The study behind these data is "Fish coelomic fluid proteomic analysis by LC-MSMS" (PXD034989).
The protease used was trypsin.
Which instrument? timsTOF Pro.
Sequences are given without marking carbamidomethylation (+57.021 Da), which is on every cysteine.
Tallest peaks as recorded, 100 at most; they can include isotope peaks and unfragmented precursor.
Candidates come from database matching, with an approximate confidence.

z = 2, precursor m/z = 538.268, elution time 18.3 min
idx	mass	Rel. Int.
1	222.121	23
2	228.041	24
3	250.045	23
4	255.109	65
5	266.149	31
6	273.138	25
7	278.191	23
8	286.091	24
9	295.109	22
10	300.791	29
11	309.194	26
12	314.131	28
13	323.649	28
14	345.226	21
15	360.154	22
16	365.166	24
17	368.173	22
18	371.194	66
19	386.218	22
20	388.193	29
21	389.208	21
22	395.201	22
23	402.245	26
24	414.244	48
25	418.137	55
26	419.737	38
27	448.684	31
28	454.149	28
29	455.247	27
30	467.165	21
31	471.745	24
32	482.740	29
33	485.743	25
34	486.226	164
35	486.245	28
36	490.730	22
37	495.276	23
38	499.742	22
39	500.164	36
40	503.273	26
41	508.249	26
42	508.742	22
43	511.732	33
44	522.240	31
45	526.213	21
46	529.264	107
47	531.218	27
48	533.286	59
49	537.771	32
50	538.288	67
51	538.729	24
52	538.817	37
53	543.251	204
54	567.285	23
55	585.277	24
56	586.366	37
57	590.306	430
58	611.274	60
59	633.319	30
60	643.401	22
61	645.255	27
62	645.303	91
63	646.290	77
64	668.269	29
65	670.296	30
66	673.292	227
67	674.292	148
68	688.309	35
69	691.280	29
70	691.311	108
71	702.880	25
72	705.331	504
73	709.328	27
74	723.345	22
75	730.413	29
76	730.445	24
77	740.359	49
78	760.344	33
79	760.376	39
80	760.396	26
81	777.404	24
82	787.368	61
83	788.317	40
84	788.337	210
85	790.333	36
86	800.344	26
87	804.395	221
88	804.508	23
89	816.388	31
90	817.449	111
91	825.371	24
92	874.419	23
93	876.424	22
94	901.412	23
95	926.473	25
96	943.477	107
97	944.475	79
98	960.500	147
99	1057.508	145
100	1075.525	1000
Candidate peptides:
#1 DRVDGMNIR - 99%
Elemental formula: C42H74N16O15S | Calculated mass: 1074.5240 Da | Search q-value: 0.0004 | Neutral mass: 1074.521 Da | Residues whose order the peaks leave open: none
Fragment annotation: 255.109: b2-NH3 | 402.245: y3 | 418.137: int(DGMN) | 471.745: y8-H2O++ | 486.226: b4 | 526.213: b5-NH3 | 529.264: parent-H2O++ | 533.286: y4 | 543.251: b5 | 590.306: y5 | 688.309: y6-NH3 | 705.331: y6 | 787.368: y7-NH3 | 788.337: b7 | 804.395: y7 | 901.412: b8 | 943.477: y8-NH3 | 944.475: y8-NH3 isotope | 960.500: y8 | 1075.525: parent